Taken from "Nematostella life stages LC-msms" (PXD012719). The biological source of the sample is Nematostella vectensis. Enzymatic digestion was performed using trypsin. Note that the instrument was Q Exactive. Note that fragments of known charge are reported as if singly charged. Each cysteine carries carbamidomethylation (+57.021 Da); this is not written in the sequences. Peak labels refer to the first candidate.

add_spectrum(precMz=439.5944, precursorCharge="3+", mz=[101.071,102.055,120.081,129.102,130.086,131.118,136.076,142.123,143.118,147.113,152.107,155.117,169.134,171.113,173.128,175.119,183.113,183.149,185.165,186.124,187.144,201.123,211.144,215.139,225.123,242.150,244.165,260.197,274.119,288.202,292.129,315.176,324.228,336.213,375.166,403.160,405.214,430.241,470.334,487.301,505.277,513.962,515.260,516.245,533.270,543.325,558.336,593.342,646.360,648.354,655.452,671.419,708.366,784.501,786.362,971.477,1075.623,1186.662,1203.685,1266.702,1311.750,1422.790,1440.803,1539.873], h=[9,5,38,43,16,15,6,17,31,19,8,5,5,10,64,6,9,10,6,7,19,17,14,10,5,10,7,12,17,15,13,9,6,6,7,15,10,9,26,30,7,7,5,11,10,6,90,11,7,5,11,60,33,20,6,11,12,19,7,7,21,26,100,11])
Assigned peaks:
101.071,Imm-Q
120.081,Imm-F
129.102,y1-H2O
130.086,y1-NH3
147.113,y1
225.123,b2-NH3
242.150,b2
244.165,y2
274.119,internal-GSF-H2O
292.129,internal-GSF
315.176,internal-ASR
336.213,y6²⁺
405.214,internal-GSFL
487.301,y4
505.277,a5
515.260,b5-H2O
516.245,b5-NH3
533.270,b5
558.336,y5
593.342,y11-H2O²⁺
646.360,b6
671.419,y6
784.501,y7
1075.623,y10
1186.662,y11-NH3
1203.685,y11
Candidate peptides:
- IQGSFLLASRPK [99%]
Elemental formula: C60H101N17O16 | Calculated monoisotopic mass: 1315.7612 Da | Precursor error: +0.1 ppm | Intensity explained: 45% | Backbone bonds with an ion: 8 of 11 | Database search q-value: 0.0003 | Protein: C-CAP/cofactor C-like domain-containing protein (NEMVEDRAFT_v1g242688, A7S3Z2)